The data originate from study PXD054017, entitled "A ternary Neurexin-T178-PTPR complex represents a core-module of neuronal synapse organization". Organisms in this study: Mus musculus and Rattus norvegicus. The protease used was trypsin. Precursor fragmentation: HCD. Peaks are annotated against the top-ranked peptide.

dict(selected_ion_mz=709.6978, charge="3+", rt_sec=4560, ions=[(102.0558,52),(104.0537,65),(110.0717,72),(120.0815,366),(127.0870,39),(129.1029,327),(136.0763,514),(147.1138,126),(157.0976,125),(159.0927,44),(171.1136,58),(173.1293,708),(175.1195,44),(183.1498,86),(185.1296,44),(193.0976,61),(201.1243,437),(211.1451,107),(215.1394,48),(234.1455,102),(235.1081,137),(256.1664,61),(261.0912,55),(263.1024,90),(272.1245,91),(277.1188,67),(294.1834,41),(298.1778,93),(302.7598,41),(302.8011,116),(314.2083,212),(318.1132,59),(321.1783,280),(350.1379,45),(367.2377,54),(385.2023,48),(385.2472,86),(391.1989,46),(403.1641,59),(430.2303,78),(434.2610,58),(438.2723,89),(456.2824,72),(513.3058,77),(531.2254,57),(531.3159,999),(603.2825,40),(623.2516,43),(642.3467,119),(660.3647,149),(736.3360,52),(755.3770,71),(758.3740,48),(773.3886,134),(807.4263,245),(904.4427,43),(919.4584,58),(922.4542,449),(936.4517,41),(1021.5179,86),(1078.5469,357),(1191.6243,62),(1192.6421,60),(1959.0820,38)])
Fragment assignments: immonium E 102.0558 | immonium M 104.0537 | immonium F 120.0815 | y1-H2O 129.1029 | immonium Y 136.0763 | y1 147.1138 | int. GV 157.0976 | int. IG 171.1136 | a2 173.1293 | int. PL-CO 183.1498 | int. LA 185.1296 | b2 201.1243 | int. PL 211.1451 | y2 234.1455 | int. DF-CO 235.1081 | int. LAA 256.1664 | int. ME 261.0912 | int. DF 263.1024 | int. GVD 272.1245 | int. FE 277.1188 | int. PLS 298.1778 | b3 314.2083 | int. MEG 318.1132 | y3 321.1783 | int. EGY 350.1379 | b4-H2O 367.2377 | b4 385.2472 | int. GYIG 391.1989 | int. AAME 403.1641 | y4 434.2610 | b5-H2O 438.2723 | b5 456.2824 | y5-H2O 513.3058 | y5 531.3159 | y6-H2O 642.3467 | y6 660.3647 | b8-H2O 755.3770 | b8 773.3886 | y7 807.4263 | y8-H2O 904.4427 | y8 922.4542 | b9 936.4517 | y9 1021.5179 | y10 1078.5469 | y11 1191.6243
Likeliest peptide: SLLAAMEGYIGVDFEPLSSK (secure)
Molecular formula: C96H151N21O31S | Calculated monoisotopic mass: 2126.0606 Da | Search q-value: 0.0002